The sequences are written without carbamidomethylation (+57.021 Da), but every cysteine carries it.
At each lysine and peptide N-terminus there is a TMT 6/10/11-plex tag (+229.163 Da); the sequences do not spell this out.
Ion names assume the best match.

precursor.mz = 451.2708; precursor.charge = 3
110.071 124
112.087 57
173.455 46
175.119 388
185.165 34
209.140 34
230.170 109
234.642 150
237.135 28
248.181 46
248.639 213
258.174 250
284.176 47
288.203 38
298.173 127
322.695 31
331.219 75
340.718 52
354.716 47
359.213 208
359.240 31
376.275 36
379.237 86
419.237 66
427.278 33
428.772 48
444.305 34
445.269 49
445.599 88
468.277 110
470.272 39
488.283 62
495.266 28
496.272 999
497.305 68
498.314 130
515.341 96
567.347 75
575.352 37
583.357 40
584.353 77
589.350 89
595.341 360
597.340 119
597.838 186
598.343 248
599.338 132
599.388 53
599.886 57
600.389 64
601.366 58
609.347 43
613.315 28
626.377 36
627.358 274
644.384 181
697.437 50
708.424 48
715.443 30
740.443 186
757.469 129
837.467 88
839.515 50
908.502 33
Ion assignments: 175.12 = y_1 +R, 331.22 = y_2 +R, 444.31 = y_3 +L, 515.34 = y_4 +A, 258.17 = y_4++, 644.38 = y_5 +E, 322.70 = y_5++, 757.47 = y_6 +I, 379.24 = y_6++, 428.77 = y_7++ +V, 497.31 = y_8++ +H, 359.21 = b_1 +E, 496.27 = b_2 +H, 248.64 = b_2++, 595.34 = b_3 +V, 298.17 = b_3++, 708.42 = b_4 +I, 354.72 = b_4++, 837.47 = b_5 +E, 419.24 = b_5++, 908.50 = b_6 +A, 589.35 = b_8++ +LR, 427.28 = y_3-NH3, 498.31 = y_4-NH3, 626.38 = y_5-H2O, 627.36 = y_5-NH3, 740.44 = y_6-NH3, 839.52 = y_7-NH3, 468.28 = a_2, 567.35 = a_3, 445.27 = p-H2O+++, 445.60 = p-NH3+++, 209.14 = HV-CO internal, 237.14 = HV internal, 470.27 = EALR internal, 110.07 = imm. H, 112.09 = imm. R-NH3, 230.17 = cleaved tag
Top hit: EHVIEALRR - 99%
Formula: C56[13C]4H103N18[15N]O16 | Monoisotopic mass: 1350.7935 Da | Error: -2.1 ppm | Share of listed intensity explained: 74% | Backbone bonds with an ion: 8 of 8 | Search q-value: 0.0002 | Neutral mass: 1350.791 Da | Residues the ladder does not order: none

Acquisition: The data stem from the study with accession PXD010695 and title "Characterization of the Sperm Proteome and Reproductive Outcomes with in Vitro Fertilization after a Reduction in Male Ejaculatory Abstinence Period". The sample was prepared from Homo sapiens. Recorded for this sample: material: sperm from semen; clinical group: normal. Digest: trypsin. Instrument = Orbitrap Fusion; fragmentation = HCD.